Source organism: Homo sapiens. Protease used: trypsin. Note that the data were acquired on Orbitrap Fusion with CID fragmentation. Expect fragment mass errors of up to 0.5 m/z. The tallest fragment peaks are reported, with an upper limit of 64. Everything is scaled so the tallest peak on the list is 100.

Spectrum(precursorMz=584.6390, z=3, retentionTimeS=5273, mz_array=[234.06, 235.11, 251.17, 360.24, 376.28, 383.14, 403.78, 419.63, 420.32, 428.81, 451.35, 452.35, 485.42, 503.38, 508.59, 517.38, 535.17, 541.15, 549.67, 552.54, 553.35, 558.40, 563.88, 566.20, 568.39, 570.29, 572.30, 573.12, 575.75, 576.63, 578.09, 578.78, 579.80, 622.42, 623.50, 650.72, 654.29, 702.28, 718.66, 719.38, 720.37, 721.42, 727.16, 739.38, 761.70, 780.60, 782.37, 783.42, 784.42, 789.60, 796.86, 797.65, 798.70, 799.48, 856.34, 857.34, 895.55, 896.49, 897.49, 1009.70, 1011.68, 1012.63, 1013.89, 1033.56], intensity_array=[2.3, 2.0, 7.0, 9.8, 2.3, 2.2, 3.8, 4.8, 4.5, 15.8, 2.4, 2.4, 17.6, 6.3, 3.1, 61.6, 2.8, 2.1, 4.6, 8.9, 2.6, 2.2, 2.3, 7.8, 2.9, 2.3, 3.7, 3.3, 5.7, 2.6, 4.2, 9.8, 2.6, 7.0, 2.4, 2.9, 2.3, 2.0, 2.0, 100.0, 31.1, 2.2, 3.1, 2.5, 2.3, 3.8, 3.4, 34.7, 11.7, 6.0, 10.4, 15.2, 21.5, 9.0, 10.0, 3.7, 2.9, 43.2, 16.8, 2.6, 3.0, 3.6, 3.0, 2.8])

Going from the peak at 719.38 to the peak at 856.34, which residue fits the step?
Taking the difference yields 136.96, in agreement with histidine (H), residue mass 137.06.

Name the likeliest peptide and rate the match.
[TMTpro]-FTTEIHPSC[Carbamidomethyl]VTR
Posterior probability: 99%
Alternatives: none found

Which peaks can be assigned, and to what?
360.24  y6^2+
428.81  y7^2+
485.42  y8^2+
517.38  b6^2+
535.17  y4
578.78  precursor-H2O^3+
622.42  y5
623.50  y5 isotope
654.29  b3
719.38  y6
720.37  y6 isotope
783.42  b4
784.42  b4 isotope
856.34  y7
857.34  y7 isotope
896.49  b5
897.49  b5 isotope
1033.56  b6

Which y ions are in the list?
y4, y5, y6, y7 and y8.

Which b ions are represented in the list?
b3, b4, b5 and b6.

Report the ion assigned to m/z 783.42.
Ion: b4. m/z: 783.42. Corresponds to the first 4 residues (FTTE), charge 1+.